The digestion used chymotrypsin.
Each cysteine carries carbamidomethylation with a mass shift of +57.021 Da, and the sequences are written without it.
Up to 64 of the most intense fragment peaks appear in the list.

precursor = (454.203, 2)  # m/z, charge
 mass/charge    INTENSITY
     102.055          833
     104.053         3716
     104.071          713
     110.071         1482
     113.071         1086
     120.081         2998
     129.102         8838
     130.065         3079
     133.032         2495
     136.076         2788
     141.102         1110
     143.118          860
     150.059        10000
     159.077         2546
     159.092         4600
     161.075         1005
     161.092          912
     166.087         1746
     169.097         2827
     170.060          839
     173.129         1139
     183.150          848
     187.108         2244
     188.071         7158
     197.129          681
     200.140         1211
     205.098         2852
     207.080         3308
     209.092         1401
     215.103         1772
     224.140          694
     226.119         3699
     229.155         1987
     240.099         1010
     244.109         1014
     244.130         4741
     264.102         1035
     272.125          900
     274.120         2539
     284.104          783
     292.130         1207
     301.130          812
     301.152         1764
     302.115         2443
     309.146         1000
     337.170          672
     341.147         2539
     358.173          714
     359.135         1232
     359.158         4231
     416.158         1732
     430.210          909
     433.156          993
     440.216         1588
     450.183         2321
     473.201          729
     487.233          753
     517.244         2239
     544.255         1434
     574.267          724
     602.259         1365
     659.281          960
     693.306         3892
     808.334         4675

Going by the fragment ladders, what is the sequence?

The neutral mass calculated from the precursor m/z 454.203 and charge 2+ is 906.391 Da.

Start at 19.018 (water plus a proton) and follow the y series from the C-terminus:
y1 150.059: +131.041 = M
y2 207.080: +57.021 = G
y3 264.102: +57.022 = G
y4 450.183: +186.081 = W
y6 693.306: +243.123 = perhaps D + K, or R + S (order unknown)
y7 808.334: +115.028 = D
Last y ion to MH+: 99.06 = V

Putting the steps together: VD<243.123>WGGM. This is not a full sequence.

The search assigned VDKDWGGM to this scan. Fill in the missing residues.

- KD: calculated 243.122, observed 243.123
Peptide mass: 906.391 Da (calculated).

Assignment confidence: firm
Assigned peaks: 150.06 y1, 207.08 y2, 264.10 y3, 450.18 y4, 693.31 y6, 808.33 y7, 215.10 b2, 440.22 b4-H2O, 187.11 a2, 301.13 int. WGG, 359.14 int. DWG, 359.16 int. DKD, 416.16 int. DWGG, 430.21 int. KDW, 487.23 int. KDWG, 104.05 M immonium, 159.09 W immonium